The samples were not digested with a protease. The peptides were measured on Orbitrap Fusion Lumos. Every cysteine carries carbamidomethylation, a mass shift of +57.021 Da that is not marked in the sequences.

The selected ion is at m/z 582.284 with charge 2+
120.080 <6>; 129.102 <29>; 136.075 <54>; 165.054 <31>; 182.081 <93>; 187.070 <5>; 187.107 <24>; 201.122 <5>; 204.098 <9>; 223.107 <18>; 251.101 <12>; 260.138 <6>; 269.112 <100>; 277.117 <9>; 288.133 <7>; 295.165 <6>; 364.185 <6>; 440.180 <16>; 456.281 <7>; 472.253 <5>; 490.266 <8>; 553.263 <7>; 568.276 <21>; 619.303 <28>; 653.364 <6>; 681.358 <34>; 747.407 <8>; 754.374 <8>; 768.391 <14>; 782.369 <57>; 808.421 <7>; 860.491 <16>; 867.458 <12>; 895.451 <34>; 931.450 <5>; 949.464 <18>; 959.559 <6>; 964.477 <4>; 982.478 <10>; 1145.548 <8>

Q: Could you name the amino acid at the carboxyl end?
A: Residue: tyrosine (Y).

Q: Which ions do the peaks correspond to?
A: 182.081 (y1 +Y), 269.112 (y2 +S), 949.464 (y7), 490.266 (b4), 619.303 (b5 +E), 782.369 (b6 +Y), 895.451 (b7 +L), 982.478 (b8 +S), 251.101 (y2-H2O), 364.185 (y3-H2O), 931.450 (y7-H2O), 472.253 (b4-H2O), 964.477 (b8-H2O), 187.107 (a2), 754.374 (a6), 867.458 (a7), 201.122 (int(LS)), 277.117 (int(FE)), 440.180 (int(FEY)), 553.263 (int(FEYL)), 568.276 (int(KFEY)), 120.080 (immonium F), 136.075 (immonium Y)

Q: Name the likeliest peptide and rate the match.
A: DVKFEYLSY (95%)

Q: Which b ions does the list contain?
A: b4, b5, b6, b7 and b8.

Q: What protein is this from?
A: PRKCA-binding protein (PICK1, Q9NRD5, Homo sapiens), residues 255 to 263.